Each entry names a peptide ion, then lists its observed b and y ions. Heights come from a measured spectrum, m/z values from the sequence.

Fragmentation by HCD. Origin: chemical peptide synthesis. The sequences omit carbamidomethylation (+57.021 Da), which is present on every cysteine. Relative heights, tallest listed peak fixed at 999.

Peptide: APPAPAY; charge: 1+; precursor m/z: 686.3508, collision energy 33
350.171 [999] [y3]
169.097 [819] [b2]
266.150 [789] [b3]
615.314 [779] [y6]
337.187 [739] [b4]
518.261 [180] [y5]
505.277 [90] [b6]
434.240 [80] [b5]
253.118 [50] [y2]
421.208 [40] [y4]

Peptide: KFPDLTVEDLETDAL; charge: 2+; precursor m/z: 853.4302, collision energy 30
1045.520 [999] [b9]
203.139 [782] [y2]
1158.604 [739] [b10]
1287.647 [597] [b11]
276.171 [532] [b2]
801.451 [521] [b7]
930.493 [445] [b8]
601.334 [391] [b5]
523.264 [380] [b9^2+]
752.364 [380] [b13^2+]
702.382 [369] [b6]
132.102 [358] [y1]
644.327 [293] [b11^2+]
419.214 [228] [y4]
579.806 [217] [b10^2+]
787.883 [206] [b14^2+]
694.851 [196] [b12^2+]
318.166 [185] [y3]
488.250 [174] [b4]
548.256 [98] [y5]
1388.694 [98] [b12]
1503.721 [76] [b13]
465.750 [43] [b8^2+]
905.410 [43] [y8]
373.223 [33] [b3]

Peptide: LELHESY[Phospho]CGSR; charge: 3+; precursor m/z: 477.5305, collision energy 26
594.729 [999] [y9^2+]
659.250 [709] [y10^2+]
538.187 [480] [y8^2+]
243.134 [200] [b2]
479.203 [190] [y4]
319.172 [180] [y3]
938.307 [170] [y7]
809.265 [140] [y6]
722.233 [80] [y5]
175.119 [30] [y1]
240.105 [30] [y4^2+]
262.151 [30] [y2]
709.352 [30] [b6]
952.381 [30] [b7]
405.136 [20] [y6^2+]
493.277 [10] [b4]
622.320 [10] [b5]

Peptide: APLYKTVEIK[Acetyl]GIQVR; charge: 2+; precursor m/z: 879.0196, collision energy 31
1184.700 [999] [y10]
984.584 [420] [y8]
1312.795 [380] [y11]
1083.652 [370] [y9]
282.181 [240] [b3]
855.541 [240] [y7]
1185.688 [220] [b10]
1475.858 [210] [y12]
843.501 [200] [y14^2+]
169.097 [190] [b2]
742.457 [190] [y6]
572.352 [180] [y5]
656.901 [160] [y11^2+]
738.433 [150] [y12^2+]
445.245 [140] [b4]
674.387 [120] [b6]
573.340 [100] [b5]
1588.942 [90] [y13]
175.119 [70] [y1]
402.246 [40] [y3]
902.498 [40] [b8]
1015.582 [40] [b9]
773.456 [30] [b7]
794.975 [30] [y13^2+]
274.187 [20] [y2]

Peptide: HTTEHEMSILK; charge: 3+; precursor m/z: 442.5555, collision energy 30
477.193 [999] [b8^2+]
368.156 [722] [b6^2+]
147.113 [676] [y1]
303.635 [446] [b5^2+]
469.204 [430] [b4]
433.677 [369] [b7^2+]
260.197 [338] [y2]
591.353 [261] [y5]
720.396 [261] [y6]
594.800 [184] [y10^2+]
239.114 [169] [b2]
606.263 [154] [b5]
429.231 [138] [y7^2+]
460.313 [123] [y4]
953.378 [123] [b8]
735.306 [77] [b6]
533.735 [61] [b9^2+]
544.276 [61] [y9^2+]
857.455 [61] [y7]
373.281 [46] [y3]
866.346 [46] [b7]
1066.462 [46] [b9]
590.277 [15] [b10^2+]

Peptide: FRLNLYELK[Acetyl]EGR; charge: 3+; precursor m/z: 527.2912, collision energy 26
644.373 [999] [y5]
531.289 [569] [y4]
773.415 [509] [y6]
936.479 [350] [y7]
361.183 [300] [y3]
807.451 [200] [b6]
322.690 [150] [y5^2+]
232.140 [110] [y2]
468.751 [80] [b7^2+]
266.148 [70] [y4^2+]
1049.563 [50] [y8]
404.229 [30] [b6^2+]
175.119 [20] [y1]
387.211 [20] [y6^2+]
610.345 [10] [b9^2+]

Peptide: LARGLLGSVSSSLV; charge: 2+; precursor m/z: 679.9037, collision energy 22
621.364 [999] [b13^2+]
564.822 [970] [b12^2+]
231.170 [764] [y2]
1128.637 [470] [b12]
867.541 [441] [b9]
624.419 [382] [b6]
477.790 [353] [b10^2+]
492.266 [353] [y5]
511.335 [235] [b5]
318.202 [206] [y3]
405.234 [176] [y4]
954.573 [176] [b10]
1041.605 [176] [b11]
434.274 [147] [b9^2+]
521.306 [147] [b11^2+]
735.388 [118] [y8]
768.473 [118] [b8]
341.230 [88] [b3]
591.335 [88] [y6]
681.441 [88] [b7]
118.086 [59] [y1]
848.472 [59] [y9]
1241.721 [59] [b13]

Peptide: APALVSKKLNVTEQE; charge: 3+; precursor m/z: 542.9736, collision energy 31
148.060 [999] [y1]
169.097 [589] [b2]
240.134 [430] [b3]
676.401 [400] [b13^2+]
353.218 [330] [b4]
452.287 [220] [b5]
740.430 [180] [b14^2+]
611.880 [150] [b12^2+]
667.414 [140] [b7]
276.119 [120] [y2]
729.912 [120] [y13^2+]
561.356 [110] [b11^2+]
778.438 [50] [y14^2+]
694.393 [40] [y12^2+]
637.851 [30] [y11^2+]
908.593 [30] [b9]
1121.704 [30] [b11]
454.800 [20] [b9^2+]
539.319 [20] [b6]
588.317 [20] [y10^2+]

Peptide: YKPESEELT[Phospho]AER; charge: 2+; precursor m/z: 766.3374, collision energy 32
1240.509 [999] [y10]
292.166 [919] [b2]
620.758 [739] [y10^2+]
375.199 [350] [y3]
1014.414 [300] [y8]
175.119 [200] [y1]
304.162 [110] [y2]
684.806 [80] [y11^2+]
798.339 [60] [y6]
556.213 [40] [y4]
927.382 [40] [y7]
389.218 [30] [b3]

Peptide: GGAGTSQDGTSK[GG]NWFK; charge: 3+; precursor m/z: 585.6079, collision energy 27
785.368 [999] [y13^2+]
706.334 [659] [y11^2+]
186.087 [460] [b3]
756.857 [430] [y12^2+]
147.113 [340] [y1]
1081.542 [290] [y8]
594.303 [250] [y4]
923.473 [240] [y6]
1196.569 [230] [y9]
820.887 [220] [y14^2+]
115.050 [200] [b2]
294.181 [200] [y2]
462.240 [180] [y6^2+]
836.441 [180] [y5]
662.818 [150] [y10^2+]
598.788 [140] [y9^2+]
1024.521 [140] [y7]
512.764 [130] [y7^2+]
243.109 [100] [b4]
541.275 [100] [y8^2+]
344.156 [80] [b5]
418.724 [70] [y5^2+]
480.261 [70] [y3]

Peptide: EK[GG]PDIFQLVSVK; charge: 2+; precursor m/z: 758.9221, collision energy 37
1145.656 [999] [y10]
372.188 [240] [b2]
333.213 [220] [y3]
820.493 [210] [y7]
147.113 [170] [y1]
545.366 [170] [y5]
432.282 [140] [y4]
673.424 [140] [y6]
1048.604 [140] [y9]
933.577 [100] [y8]
246.181 [80] [y2]
573.332 [60] [y10^2+]
584.267 [60] [b4]
697.352 [50] [b5]

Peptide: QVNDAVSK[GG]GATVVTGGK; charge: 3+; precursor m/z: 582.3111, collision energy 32
789.446 [999] [y9]
362.203 [430] [y4]
661.388 [430] [y7]
461.272 [370] [y5]
560.340 [270] [y6]
261.156 [260] [y3]
559.812 [230] [y11^2+]
732.425 [200] [y8]
516.296 [160] [y10^2+]
1118.616 [140] [y11]
147.113 [90] [y1]
528.241 [90] [b5]
228.134 [80] [b2]
204.134 [70] [y2]
1031.584 [70] [y10]
702.378 [60] [y14^2+]
627.310 [50] [b6]
759.400 [50] [y15^2+]
644.865 [40] [y13^2+]
342.177 [30] [b3]
1217.685 [30] [y12]
457.204 [20] [b4]

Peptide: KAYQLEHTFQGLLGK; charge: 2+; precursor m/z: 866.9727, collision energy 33
204.134 [999] [y2]
652.325 [999] [b11^2+]
317.218 [729] [y3]
1000.557 [410] [y9]
487.324 [350] [y5]
708.867 [340] [b12^2+]
1129.600 [270] [y10]
1416.727 [270] [b12]
1242.684 [250] [y11]
147.113 [240] [y1]
623.814 [230] [b10^2+]
767.407 [230] [y13^2+]
863.499 [230] [y8]
733.388 [210] [b6]
870.447 [210] [b7]
802.925 [170] [y14^2+]
762.451 [160] [y7]
1118.563 [150] [b9]
1246.621 [150] [b10]
1303.643 [150] [b11]
765.409 [140] [b13^2+]
1529.811 [140] [b13]
363.203 [130] [b3]
486.251 [130] [b8^2+]
971.495 [130] [b8]
430.302 [110] [y4]
604.345 [110] [b5]
1370.743 [110] [y12]
615.382 [100] [y6]
685.875 [100] [y12^2+]
200.139 [80] [b2]
559.785 [70] [b9^2+]
793.920 [70] [b14^2+]
1533.806 [60] [y13]
1604.843 [40] [y14]

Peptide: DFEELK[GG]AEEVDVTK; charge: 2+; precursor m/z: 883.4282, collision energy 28
890.447 [999] [y8]
1132.584 [679] [y9]
521.188 [460] [b4]
819.409 [350] [y7]
1245.668 [290] [y10]
392.145 [260] [b3]
263.103 [240] [b2]
248.160 [230] [y2]
462.256 [210] [y4]
634.272 [200] [b5]
690.367 [180] [y6]
1374.711 [180] [y11]
876.410 [170] [b6]
623.338 [150] [y10^2+]
752.380 [140] [y12^2+]
347.229 [120] [y3]
561.324 [110] [y5]
566.796 [90] [y9^2+]
147.113 [80] [y1]
825.915 [70] [y13^2+]
687.859 [60] [y11^2+]
947.447 [60] [b7]
1419.627 [60] [b11]
1076.490 [40] [b8]
1503.754 [40] [y12]
1205.532 [30] [b9]
1304.600 [30] [b10]
1518.696 [30] [b12]
710.317 [20] [b11^2+]